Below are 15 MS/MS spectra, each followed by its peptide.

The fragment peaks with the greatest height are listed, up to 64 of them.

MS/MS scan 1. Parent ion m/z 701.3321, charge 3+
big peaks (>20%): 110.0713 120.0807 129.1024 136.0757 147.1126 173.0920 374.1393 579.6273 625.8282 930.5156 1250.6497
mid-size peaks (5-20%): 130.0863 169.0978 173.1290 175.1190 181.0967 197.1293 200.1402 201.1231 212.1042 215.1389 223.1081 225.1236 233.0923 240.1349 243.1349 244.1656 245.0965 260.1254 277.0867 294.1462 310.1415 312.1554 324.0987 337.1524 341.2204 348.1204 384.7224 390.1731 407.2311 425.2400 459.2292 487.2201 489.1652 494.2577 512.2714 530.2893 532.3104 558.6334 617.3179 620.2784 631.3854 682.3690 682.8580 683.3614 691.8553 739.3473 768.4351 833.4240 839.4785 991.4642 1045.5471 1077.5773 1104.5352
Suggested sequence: YSDPM[Oxidation]EIPANEAHVSANLK (fairly high)
Modified residues: oxidation on M5
Molecular formula: C90H140N24O32S
Labelled peaks:
m/z 136.0757: immonium Y
m/z 625.8282: y12++
m/z 129.1024: y1-H2O
m/z 1250.6497: y12
m/z 579.6273: y16+++
m/z 147.1126: y1
m/z 110.0713: immonium H
m/z 374.1393: internal PM[Oxidation]E
m/z 487.2201: internal PM[Oxidation]EI
m/z 130.0863: y1-NH3
m/z 768.4351: y7
m/z 532.3104: y5
m/z 631.3854: y6
m/z 223.1081: a2
m/z 682.3690: y13++
m/z 348.1204: b3-H2O
m/z 384.7224: y7++
m/z 617.3179: y12-NH3++
m/z 489.1652: internal DPM[Oxidation]E
m/z 233.0923: b2-H2O
m/z 620.2784: internal PANEAH
m/z 839.4785: y8

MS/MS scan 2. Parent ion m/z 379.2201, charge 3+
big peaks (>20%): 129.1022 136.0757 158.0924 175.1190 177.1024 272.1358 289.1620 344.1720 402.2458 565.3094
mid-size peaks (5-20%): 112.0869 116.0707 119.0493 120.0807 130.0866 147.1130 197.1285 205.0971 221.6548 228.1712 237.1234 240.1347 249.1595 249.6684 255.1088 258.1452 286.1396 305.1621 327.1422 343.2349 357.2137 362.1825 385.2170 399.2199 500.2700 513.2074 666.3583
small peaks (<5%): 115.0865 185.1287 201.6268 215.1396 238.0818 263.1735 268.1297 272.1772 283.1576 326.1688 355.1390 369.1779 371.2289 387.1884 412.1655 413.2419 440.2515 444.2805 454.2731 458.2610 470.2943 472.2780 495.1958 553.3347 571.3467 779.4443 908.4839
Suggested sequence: VKEITYINR (high)
Modified residues: none
Molecular formula: C51H86N14O15
Labelled peaks:
m/z 136.0757: immonium Y
m/z 175.1190: y1
m/z 402.2458: y3
m/z 289.1620: y2
m/z 565.3094: y4
m/z 158.0924: y1-NH3
m/z 272.1358: y2-NH3
m/z 240.1347: internal KE-H2O
m/z 357.2137: b3
m/z 228.1712: b2
m/z 258.1452: internal KE
m/z 197.1285: internal IT-H2O
m/z 666.3583: y5
m/z 112.0869: immonium R-NH3
m/z 385.2170: y3-NH3
m/z 472.2780: internal KEIT
m/z 215.1396: internal IT
m/z 553.3347: b5-H2O
m/z 201.6268: y3++
m/z 371.2289: internal KEI
m/z 779.4443: y6
m/z 571.3467: b5
m/z 470.2943: b4
m/z 283.1576: y4++
m/z 908.4839: y7

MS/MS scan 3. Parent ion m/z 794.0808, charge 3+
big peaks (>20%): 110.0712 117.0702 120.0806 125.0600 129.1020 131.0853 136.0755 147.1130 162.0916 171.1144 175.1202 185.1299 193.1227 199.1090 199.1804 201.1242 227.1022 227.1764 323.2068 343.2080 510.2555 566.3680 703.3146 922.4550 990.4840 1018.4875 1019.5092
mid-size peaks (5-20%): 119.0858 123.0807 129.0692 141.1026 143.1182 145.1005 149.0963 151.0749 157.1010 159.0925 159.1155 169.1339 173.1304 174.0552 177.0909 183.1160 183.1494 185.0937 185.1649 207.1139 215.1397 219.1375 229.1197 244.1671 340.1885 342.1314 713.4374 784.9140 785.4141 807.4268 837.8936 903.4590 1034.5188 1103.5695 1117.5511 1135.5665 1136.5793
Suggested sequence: ILDYSDKQATLIPDEVFDAVK (fairly high)
Modified residues: none
Molecular formula: C108H170N24O36
Labelled peaks:
m/z 120.0806: immonium F
m/z 1019.5092: y9
m/z 136.0755: immonium Y
m/z 129.1020: y1-H2O
m/z 199.1804: a2
m/z 147.1130: y1
m/z 510.2555: y9++
m/z 922.4550: y8
m/z 227.1764: b2
m/z 807.4268: y7
m/z 1136.5793: b10 isotope
m/z 1135.5665: b10
m/z 342.1314: internal PDE
m/z 159.1155: y3++
m/z 1034.5188: b9

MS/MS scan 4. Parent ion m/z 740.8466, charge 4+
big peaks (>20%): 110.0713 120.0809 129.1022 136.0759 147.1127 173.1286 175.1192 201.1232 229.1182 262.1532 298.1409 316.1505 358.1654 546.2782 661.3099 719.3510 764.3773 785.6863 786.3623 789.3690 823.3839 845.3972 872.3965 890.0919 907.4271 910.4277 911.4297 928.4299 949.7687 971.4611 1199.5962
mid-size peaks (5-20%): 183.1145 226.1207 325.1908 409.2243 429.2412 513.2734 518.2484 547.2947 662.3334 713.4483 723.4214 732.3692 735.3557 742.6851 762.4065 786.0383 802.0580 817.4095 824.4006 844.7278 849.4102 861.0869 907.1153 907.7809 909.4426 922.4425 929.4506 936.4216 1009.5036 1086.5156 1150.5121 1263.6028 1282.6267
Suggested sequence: IDSLLENDRQQTHM[Oxidation]LDVM[Oxidation]QDHFSR (high)
Modified residues: oxidation on M14 and oxidation on M18
Molecular formula: C122H194N38O44S2
Labelled peaks:
m/z 201.1232: a2
m/z 229.1182: b2
m/z 546.2782: y4
m/z 110.0713: immonium H
m/z 316.1505: b3
m/z 911.4297: y22+++
m/z 298.1409: b3-H2O
m/z 789.3690: y6
m/z 175.1192: y1
m/z 120.0809: immonium F
m/z 949.7687: y23+++
m/z 661.3099: y5
m/z 1199.5962: y10-CH4SO
m/z 262.1532: y2
m/z 1263.6028: y10
m/z 849.4102: b14++
m/z 1150.5121: y9
m/z 936.4216: y7
m/z 1086.5156: b18++
m/z 429.2412: b4
m/z 844.7278: y20+++
m/z 409.2243: y3
m/z 518.2484: y8++

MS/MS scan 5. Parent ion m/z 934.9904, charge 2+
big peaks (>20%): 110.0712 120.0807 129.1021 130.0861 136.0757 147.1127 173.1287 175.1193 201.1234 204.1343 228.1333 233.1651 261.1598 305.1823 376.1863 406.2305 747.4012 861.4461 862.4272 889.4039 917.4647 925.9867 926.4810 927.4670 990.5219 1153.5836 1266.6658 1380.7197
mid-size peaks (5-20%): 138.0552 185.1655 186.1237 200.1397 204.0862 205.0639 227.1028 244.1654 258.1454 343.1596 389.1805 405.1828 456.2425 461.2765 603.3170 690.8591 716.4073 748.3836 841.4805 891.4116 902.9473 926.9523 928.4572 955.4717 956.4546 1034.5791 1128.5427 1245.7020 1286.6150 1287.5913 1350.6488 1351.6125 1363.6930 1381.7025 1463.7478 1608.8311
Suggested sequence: FLDINLYKDNNITTGK (high)
Modified residues: none
Molecular formula: C84H133N21O27
Labelled peaks:
m/z 376.1863: b3
m/z 129.1021: y1-H2O
m/z 120.0807: immonium F
m/z 136.0757: immonium Y
m/z 1153.5836: y10
m/z 233.1651: a2
m/z 147.1127: y1
m/z 862.4272: y8
m/z 305.1823: y3
m/z 406.2305: y4
m/z 747.4012: y7
m/z 990.5219: y9
m/z 1380.7197: y12
m/z 228.1333: internal IN
m/z 204.1343: y2
m/z 261.1598: b2
m/z 1266.6658: y11
m/z 926.4810: precursor-NH3++
m/z 130.0861: y1-NH3
m/z 925.9867: precursor-H2O++
m/z 603.3170: b5
m/z 1608.8311: y14
m/z 456.2425: internal LDIN
m/z 690.8591: y12++
m/z 1363.6930: y12-NH3
m/z 343.1596: internal DIN
m/z 1463.7478: b12
m/z 186.1237: y2-H2O
m/z 200.1397: internal IN-CO

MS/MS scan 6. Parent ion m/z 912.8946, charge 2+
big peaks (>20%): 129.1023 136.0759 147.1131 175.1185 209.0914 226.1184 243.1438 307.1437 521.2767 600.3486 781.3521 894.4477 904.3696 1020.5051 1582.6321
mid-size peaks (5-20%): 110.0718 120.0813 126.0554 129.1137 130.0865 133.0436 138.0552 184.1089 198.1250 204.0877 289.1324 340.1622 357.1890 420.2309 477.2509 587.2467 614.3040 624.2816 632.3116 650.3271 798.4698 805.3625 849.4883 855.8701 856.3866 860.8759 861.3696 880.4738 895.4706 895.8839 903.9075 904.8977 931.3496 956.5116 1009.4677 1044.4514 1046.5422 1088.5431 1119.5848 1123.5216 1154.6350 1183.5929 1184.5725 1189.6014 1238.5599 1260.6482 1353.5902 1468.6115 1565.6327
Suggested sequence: NKNDDDNDIMETLC[Carbamidomethyl]K (high)
Modified residues: carbamidomethylation on C14
Molecular formula: C71H117N21O31S2
Labelled peaks:
m/z 129.1023: y1-H2O
m/z 307.1437: y2
m/z 226.1184: b2-NH3
m/z 1582.6321: y13
m/z 781.3521: y6
m/z 147.1131: y1
m/z 521.2767: y4
m/z 243.1438: b2
m/z 894.4477: y7
m/z 904.3696: precursor-NH3++
m/z 1468.6115: y12
m/z 650.3271: y5
m/z 420.2309: y3
m/z 130.0865: y1-NH3
m/z 133.0436: immonium C(cam)
m/z 1238.5599: y10
m/z 1123.5216: y9
m/z 1353.5902: y11
m/z 931.3496: b8
m/z 1009.4677: y8
m/z 1565.6327: y13-NH3
m/z 855.8701: y14++
m/z 632.3116: y5-H2O
m/z 340.1622: b3-NH3
m/z 587.2467: b5
m/z 289.1324: y2-H2O
m/z 357.1890: b3

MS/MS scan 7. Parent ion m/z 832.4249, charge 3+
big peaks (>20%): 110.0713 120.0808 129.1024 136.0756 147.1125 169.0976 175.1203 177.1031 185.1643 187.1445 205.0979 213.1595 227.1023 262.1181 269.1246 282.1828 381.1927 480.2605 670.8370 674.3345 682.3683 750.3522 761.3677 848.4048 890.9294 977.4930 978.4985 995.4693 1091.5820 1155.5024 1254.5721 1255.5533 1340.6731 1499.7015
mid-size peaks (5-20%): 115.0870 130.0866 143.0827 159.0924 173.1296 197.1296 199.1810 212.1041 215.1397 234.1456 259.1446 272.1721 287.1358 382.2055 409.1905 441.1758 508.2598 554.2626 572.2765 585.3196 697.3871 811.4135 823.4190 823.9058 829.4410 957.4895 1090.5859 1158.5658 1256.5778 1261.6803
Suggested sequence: AAGSITTLPALPEDGGSGAFPPGHFK (fairly high)
Modified residues: none
Molecular formula: C113H171N29O35
Labelled peaks:
m/z 120.0808: immonium F
m/z 682.3683: y6
m/z 1499.7015: y15
m/z 129.1024: y1-H2O
m/z 147.1125: y1
m/z 750.3522: y15++
m/z 110.0713: immonium H
m/z 269.1246: b4-H2O
m/z 890.9294: y18++
m/z 282.1828: internal LPA
m/z 143.0827: b2
m/z 1158.5658: y12
m/z 829.4410: y7
m/z 287.1358: b4
m/z 957.4895: y9
m/z 585.3196: y5
m/z 1256.5778: y13-NH3
m/z 382.2055: b5-H2O
m/z 130.0866: y1-NH3
m/z 697.3871: b8-H2O
m/z 115.0870: a2

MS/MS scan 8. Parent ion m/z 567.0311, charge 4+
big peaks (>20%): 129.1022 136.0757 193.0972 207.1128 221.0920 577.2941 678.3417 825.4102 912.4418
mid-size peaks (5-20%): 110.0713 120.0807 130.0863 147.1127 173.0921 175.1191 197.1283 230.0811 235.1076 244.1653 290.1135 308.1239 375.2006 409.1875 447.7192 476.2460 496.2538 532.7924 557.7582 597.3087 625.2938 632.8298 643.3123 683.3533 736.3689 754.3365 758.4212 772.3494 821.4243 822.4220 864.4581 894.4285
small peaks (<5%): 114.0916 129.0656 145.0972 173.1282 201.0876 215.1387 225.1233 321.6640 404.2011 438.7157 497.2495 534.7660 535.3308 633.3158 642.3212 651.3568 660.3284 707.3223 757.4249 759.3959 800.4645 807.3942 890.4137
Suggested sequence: ELRDEEQTAESIKNQM[Oxidation]TVK (fairly high)
Modified residues: oxidation on M16
Molecular formula: C92H157N27O37S
Labelled peaks:
m/z 129.1022: y1-H2O
m/z 476.2460: y4-H2O
m/z 147.1127: y1
m/z 625.2938: b5-H2O
m/z 597.3087: y10++
m/z 643.3123: b5
m/z 772.3494: b6
m/z 130.0863: y1-NH3
m/z 754.3365: b6-H2O
m/z 632.8298: y11++
m/z 532.7924: y9++
m/z 496.2538: b4-H2O
m/z 864.4581: y7
m/z 683.3533: y12++
m/z 736.3689: y6
m/z 215.1387: a2
m/z 651.3568: y12-CH4SO++
m/z 800.4645: y7-CH4SO
m/z 534.7660: y18++++
m/z 225.1233: b2-H2O

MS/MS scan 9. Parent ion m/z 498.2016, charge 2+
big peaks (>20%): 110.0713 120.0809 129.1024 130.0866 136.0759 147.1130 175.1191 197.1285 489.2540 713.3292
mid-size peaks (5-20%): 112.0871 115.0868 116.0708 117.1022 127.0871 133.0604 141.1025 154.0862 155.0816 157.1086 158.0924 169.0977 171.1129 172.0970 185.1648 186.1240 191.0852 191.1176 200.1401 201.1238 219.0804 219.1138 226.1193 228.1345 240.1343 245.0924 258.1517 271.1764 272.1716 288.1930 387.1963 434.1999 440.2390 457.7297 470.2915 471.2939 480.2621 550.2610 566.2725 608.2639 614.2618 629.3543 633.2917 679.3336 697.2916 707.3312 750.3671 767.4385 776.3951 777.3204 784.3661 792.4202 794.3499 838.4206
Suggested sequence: M[Oxidation]AYYEM[Oxidation]R (high)
Modified residues: oxidation on M1 and oxidation on M6
Molecular formula: C42H62N10O14S2
Labelled peaks:
m/z 175.1191: y1
m/z 136.0759: immonium Y
m/z 713.3292: y5-CH4SO
m/z 191.0852: a2
m/z 550.2610: y4-CH4SO
m/z 219.0804: b2
m/z 112.0871: immonium R-NH3
m/z 158.0924: y1-NH3
m/z 155.0816: b2-CH4SO
m/z 614.2618: y4
m/z 784.3661: y6-CH4SO
m/z 157.1086: y1-H2O
m/z 777.3204: y5
m/z 387.1963: y3-CH4SO

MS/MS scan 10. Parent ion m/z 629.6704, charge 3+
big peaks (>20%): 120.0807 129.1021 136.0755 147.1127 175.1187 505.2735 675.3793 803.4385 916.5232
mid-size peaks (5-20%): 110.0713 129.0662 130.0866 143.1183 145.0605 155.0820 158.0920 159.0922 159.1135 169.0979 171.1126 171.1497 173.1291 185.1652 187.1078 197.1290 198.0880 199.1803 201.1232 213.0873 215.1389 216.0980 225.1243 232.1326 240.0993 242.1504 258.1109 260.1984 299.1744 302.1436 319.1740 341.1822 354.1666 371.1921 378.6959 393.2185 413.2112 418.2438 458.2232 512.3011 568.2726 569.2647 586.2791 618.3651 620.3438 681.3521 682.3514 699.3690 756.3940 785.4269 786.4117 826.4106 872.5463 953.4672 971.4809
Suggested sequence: QELSQLGSQLQGLSVSGR (high)
Modified residues: none
Molecular formula: C78H135N25O29
Labelled peaks:
m/z 675.3793: y7
m/z 803.4385: y8
m/z 505.2735: y5
m/z 916.5232: y9
m/z 175.1187: y1
m/z 786.4117: y8-NH3
m/z 216.0980: internal SQ
m/z 187.1078: internal SV
m/z 418.2438: y4
m/z 319.1740: y3
m/z 586.2791: b5
m/z 201.1232: internal LS
m/z 618.3651: y6
m/z 568.2726: b5-H2O
m/z 258.1109: b2
m/z 143.1183: internal LG-CO
m/z 682.3514: b6-NH3
m/z 242.1504: internal QL
m/z 569.2647: b5-NH3
m/z 173.1291: internal LS-CO
m/z 953.4672: b9-H2O
m/z 393.2185: y8-H2O++
m/z 169.0979: internal SV-H2O
m/z 159.1135: internal SV-CO
m/z 371.1921: b3
m/z 171.1126: internal LG
m/z 756.3940: b7
m/z 198.0880: internal SQ-H2O
m/z 354.1666: b3-NH3
m/z 826.4106: b8-NH3
m/z 785.4269: y8-H2O
m/z 302.1436: y3-NH3
m/z 681.3521: b6-H2O
m/z 145.0605: internal GS
m/z 458.2232: b4
m/z 971.4809: b9
m/z 699.3690: b6
m/z 158.0920: y1-NH3
m/z 299.1744: internal QLG
m/z 240.0993: b2-H2O

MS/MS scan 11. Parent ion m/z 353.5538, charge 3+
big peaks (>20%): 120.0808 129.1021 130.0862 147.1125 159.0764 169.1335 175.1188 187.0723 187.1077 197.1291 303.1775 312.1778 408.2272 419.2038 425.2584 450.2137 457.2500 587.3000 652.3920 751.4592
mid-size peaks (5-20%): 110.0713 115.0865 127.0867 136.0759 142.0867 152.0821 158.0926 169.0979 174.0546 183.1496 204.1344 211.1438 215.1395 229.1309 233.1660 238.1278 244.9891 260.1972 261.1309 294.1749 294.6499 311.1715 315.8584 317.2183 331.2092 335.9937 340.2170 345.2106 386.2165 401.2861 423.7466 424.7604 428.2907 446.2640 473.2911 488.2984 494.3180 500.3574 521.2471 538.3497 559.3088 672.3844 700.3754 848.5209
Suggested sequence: LPPVNLIHR (high)
Modified residues: none
Molecular formula: C49H83N15O11
Labelled peaks:
m/z 652.3920: y5
m/z 175.1188: y1
m/z 312.1778: y2
m/z 425.2584: y3
m/z 751.4592: y6
m/z 408.2272: internal PPVN
m/z 183.1496: a2
m/z 110.0713: immonium H
m/z 424.7604: y7++
m/z 538.3497: y4
m/z 848.5209: y7
m/z 311.1715: internal PVN
m/z 158.0926: y1-NH3
m/z 315.8584: y8+++
m/z 473.2911: y8++
m/z 211.1438: b2

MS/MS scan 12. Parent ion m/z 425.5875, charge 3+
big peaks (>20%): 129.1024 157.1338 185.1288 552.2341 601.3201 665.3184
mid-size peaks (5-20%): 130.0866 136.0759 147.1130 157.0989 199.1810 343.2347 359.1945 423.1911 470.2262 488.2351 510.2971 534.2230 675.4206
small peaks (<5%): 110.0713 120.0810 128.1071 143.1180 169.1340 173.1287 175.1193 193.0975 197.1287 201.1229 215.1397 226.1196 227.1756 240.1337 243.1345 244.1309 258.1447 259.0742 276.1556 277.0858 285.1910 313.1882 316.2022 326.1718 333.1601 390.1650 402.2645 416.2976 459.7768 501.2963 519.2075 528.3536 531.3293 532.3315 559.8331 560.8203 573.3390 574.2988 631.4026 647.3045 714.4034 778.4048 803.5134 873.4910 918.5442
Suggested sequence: GVVTDKFGKPVK (high)
Modified residues: none
Molecular formula: C59H99N15O16
Labelled peaks:
m/z 129.1024: a2
m/z 147.1130: y1
m/z 157.0989: b2
m/z 510.2971: y9++
m/z 675.4206: y6
m/z 130.0866: y1-NH3
m/z 343.2347: y3
m/z 559.8331: y10++
m/z 120.0810: immonium F
m/z 528.3536: y5
m/z 918.5442: y8
m/z 402.2645: y7++
m/z 803.5134: y7
m/z 459.7768: y8++
m/z 501.2963: y9-H2O++

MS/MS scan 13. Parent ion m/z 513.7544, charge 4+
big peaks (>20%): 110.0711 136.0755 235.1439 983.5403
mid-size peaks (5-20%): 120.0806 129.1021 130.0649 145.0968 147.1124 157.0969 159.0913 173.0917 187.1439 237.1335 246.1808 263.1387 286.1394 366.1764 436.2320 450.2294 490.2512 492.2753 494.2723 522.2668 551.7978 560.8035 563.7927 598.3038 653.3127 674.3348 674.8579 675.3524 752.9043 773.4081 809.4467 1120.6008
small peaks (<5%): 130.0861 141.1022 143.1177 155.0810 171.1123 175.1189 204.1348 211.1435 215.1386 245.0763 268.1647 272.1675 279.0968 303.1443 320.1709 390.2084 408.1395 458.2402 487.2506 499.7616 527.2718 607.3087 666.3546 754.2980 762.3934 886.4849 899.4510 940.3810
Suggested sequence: YRPPTFHVQSWYDEVK (high)
Modified residues: none
Molecular formula: C97H134N24O26
Labelled peaks:
m/z 136.0755: immonium Y
m/z 110.0711: immonium H
m/z 159.0913: immonium W
m/z 129.1021: y1-H2O
m/z 120.0806: immonium F
m/z 653.3127: y5
m/z 450.2294: b7++
m/z 490.2512: y4
m/z 147.1124: y1
m/z 563.7927: b9++
m/z 598.3038: b5-NH3
m/z 246.1808: y2
m/z 408.1395: internal YDE
m/z 762.3934: b6
m/z 499.7616: b8++
m/z 130.0861: y1-NH3
m/z 607.3087: b10++
m/z 320.1709: b2
m/z 303.1443: b2-NH3
m/z 899.4510: b7

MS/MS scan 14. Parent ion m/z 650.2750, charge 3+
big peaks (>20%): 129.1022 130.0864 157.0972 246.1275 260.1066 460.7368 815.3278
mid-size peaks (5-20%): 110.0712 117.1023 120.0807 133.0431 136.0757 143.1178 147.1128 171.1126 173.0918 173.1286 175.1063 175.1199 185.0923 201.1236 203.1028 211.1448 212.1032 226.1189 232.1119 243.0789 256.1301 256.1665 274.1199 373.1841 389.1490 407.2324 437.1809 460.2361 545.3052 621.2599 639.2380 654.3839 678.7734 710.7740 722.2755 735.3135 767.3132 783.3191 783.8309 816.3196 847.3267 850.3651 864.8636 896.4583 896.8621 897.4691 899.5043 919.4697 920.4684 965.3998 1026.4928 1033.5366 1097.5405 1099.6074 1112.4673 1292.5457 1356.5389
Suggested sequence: GVVC[Carbamidomethyl]IDEFDKM[Oxidation]SDM[Oxidation]DR (fairly high)
Modified residues: carbamidomethylation on C4, oxidation on M11 and oxidation on M14
Molecular formula: C78H125N21O31S3
Labelled peaks:
m/z 129.1022: a2
m/z 157.0972: b2
m/z 815.3278: y13-CH4SO++
m/z 120.0807: immonium F
m/z 175.1199: y1
m/z 735.3135: y12-CH4SO++
m/z 767.3132: y12++
m/z 847.3267: y13++
m/z 678.7734: y11-CH4SO++
m/z 133.0431: immonium C(cam)
m/z 864.8636: y14-CH4SO++
m/z 722.2755: y6-CH4SO
m/z 710.7740: y11++
m/z 389.1490: internal C[Carbamidomethyl]ID
m/z 639.2380: y5
m/z 965.3998: y8-CH4SO
m/z 373.1841: y3-CH4SO
m/z 256.1665: b3
m/z 437.1809: y3
m/z 1356.5389: y11-CH4SO
m/z 1112.4673: y9-CH4SO
m/z 896.8621: y14++

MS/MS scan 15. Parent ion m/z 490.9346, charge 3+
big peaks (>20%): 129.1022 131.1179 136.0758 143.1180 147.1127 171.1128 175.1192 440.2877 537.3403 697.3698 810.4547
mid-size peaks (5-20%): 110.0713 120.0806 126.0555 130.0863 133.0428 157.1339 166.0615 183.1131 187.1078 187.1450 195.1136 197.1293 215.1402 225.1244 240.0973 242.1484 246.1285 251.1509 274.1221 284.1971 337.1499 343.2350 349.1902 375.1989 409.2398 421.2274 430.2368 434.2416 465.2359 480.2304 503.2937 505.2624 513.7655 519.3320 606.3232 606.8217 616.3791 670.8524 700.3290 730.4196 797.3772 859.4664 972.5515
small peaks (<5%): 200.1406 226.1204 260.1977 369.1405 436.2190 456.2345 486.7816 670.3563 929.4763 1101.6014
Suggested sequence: LQQEIENLKAER (high)
Modified residues: none
Molecular formula: C62H107N19O22
Labelled peaks:
m/z 175.1192: y1
m/z 859.4664: y7
m/z 606.8217: y10-NH3++
m/z 730.4196: y6
m/z 375.1989: y3
m/z 606.3232: y10-H2O++
m/z 503.2937: y4
m/z 972.5515: y8
m/z 242.1484: b2
m/z 616.3791: y5
m/z 430.2368: y7++
m/z 421.2274: y7-H2O++
m/z 225.1244: b2-NH3
m/z 670.8524: y11-NH3++
m/z 486.7816: y8++
m/z 1101.6014: y9
m/z 670.3563: y11-H2O++

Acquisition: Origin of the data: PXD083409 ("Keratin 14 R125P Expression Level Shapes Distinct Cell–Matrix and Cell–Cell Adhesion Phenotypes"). The sample derives from Homo sapiens. Experimental condition: material: integrin adhesion complexes from keratinocytes; time: 72 h culture; extract: DTBP-crosslinked integrin adhesion complex isolation, in-gel trypsin digestion. The protease here was trypsin. The mass spectrometer was Q Exactive HF.